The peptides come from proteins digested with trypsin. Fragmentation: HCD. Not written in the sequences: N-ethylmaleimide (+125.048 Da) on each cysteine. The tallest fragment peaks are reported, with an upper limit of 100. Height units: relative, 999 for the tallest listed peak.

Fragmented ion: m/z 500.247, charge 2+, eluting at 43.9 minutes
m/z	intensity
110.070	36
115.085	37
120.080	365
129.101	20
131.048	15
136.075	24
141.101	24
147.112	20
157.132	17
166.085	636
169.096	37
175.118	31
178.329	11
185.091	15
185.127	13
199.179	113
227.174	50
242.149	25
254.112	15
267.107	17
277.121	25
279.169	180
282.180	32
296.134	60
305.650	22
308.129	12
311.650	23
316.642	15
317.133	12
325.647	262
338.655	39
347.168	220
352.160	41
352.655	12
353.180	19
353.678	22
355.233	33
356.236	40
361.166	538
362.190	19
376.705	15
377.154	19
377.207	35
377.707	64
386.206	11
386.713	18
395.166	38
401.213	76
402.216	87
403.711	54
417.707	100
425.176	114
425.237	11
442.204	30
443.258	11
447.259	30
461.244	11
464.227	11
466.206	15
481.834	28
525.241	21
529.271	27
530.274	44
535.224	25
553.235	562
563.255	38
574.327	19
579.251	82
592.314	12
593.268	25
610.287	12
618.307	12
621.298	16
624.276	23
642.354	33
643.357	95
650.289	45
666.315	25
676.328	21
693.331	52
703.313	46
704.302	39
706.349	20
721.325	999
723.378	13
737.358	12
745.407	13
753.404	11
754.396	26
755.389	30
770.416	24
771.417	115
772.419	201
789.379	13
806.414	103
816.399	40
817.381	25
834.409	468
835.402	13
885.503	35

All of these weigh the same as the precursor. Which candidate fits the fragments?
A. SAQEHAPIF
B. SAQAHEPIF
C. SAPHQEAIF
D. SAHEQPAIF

D

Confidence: almost certain, 98%
Peak identities: 110.07 immonium H | 120.08 immonium F | 141.10 internal-PA-CO | 157.13 internal-AI-CO | 166.09 y1 | 169.10 internal-PA | 185.13 internal-AI | 267.11 internal-HE | 277.12 b5(2+) | 279.17 y2 | 282.18 internal-PAI | 296.13 b3 | 316.64 b6-H2O(2+) | 317.13 b6-NH3(2+) | 325.65 b6(2+) | 352.16 b7-H2O(2+) | 352.66 b7-NH3(2+) | 361.17 b7(2+) | 377.15 internal-HEQ-H2O | 395.17 internal-HEQ | 417.71 b8(2+) | 425.18 b4 | 447.26 y4 | 466.21 internal-AHEQ | 525.24 a5 | 535.22 b5-H2O | 553.24 b5 | 650.29 b6 | 693.33 a7 | 703.31 b7-H2O | 704.30 b7-NH3 | 721.33 b7 | 806.41 a8 | 816.40 b8-H2O | 817.38 b8-NH3 | 834.41 b8